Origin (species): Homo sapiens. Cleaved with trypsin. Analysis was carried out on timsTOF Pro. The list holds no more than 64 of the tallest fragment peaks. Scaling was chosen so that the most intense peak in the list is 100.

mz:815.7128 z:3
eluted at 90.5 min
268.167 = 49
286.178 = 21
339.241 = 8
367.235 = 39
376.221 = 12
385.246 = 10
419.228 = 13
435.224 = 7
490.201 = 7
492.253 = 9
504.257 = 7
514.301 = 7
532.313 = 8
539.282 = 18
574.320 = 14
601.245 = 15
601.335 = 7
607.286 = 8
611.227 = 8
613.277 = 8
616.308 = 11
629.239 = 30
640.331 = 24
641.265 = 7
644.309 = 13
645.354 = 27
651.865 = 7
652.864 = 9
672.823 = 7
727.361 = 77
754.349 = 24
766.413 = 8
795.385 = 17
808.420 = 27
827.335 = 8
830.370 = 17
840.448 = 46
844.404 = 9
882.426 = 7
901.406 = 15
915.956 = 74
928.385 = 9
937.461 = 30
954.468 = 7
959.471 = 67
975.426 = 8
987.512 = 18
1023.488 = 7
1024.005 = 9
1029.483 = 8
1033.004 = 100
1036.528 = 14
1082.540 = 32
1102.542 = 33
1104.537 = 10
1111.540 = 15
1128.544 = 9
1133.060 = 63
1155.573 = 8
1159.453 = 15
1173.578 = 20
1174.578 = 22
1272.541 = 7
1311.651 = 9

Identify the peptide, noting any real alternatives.
FGSYC(+71.04)PTTC(+71.04)GIADFLSTYQTK, probability 0.99

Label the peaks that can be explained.
y3 376.221
y4 539.282
a5 601.245
b5-H2O 611.227
b5 629.239
y5 640.331
int PTTC(+71.04)GI 644.309
y6 727.361
b7 827.335
y7 840.448
b8 928.385
y8 987.512
y9 1102.542
y10-H2O 1155.573
b10 1159.453
y10 1173.578
y10 M+1 1174.578
b11 1272.541

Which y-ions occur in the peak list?
y3, y4, y5, y6, y7, y8, y9 and y10.

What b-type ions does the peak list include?
b5, b7, b8, b10 and b11.